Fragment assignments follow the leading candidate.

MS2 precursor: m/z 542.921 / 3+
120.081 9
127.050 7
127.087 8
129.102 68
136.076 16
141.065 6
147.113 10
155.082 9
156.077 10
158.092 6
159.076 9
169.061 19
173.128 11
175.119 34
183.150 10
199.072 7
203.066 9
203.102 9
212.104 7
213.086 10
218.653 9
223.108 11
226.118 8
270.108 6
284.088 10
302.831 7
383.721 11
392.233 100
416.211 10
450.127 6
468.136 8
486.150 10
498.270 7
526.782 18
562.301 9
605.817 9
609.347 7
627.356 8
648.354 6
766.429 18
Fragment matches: y1 175.119, y6²⁺ 392.233, y8²⁺ 498.270, y9²⁺ 526.782, y10²⁺ 562.301, y11²⁺ 605.817, y1-NH3 158.092, y6-NH3 766.429, y6-NH3²⁺ 383.721, b2-H2O 169.061, b3-H2O 284.088, b5-H2O 486.150, a2 159.076, internal GP-CO 127.087, internal GP 155.082, internal DS 203.066, internal PD 213.086, internal PQ 226.118, internal GPD 270.108, internal PQRLN 609.347
Peptide matches:
1. EGDDSAGPDPQRLNR: fairly confident, 90%
Modified residues: none
Elemental formula: C64H103N23O27
Theoretical neutral mass: 1625.7394 Da
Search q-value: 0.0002
Neutral mass: 1625.741 Da
Residues whose order the peaks leave open: E1-D4, P8-D9, P10-N14

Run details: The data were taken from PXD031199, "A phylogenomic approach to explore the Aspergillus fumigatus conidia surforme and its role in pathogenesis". Conditions of this sample: material: conidial surface peptides (trypsin shaving); medium: potato dextrose agar. Digestion enzyme: trypsin. Instrument: Q Exactive HF.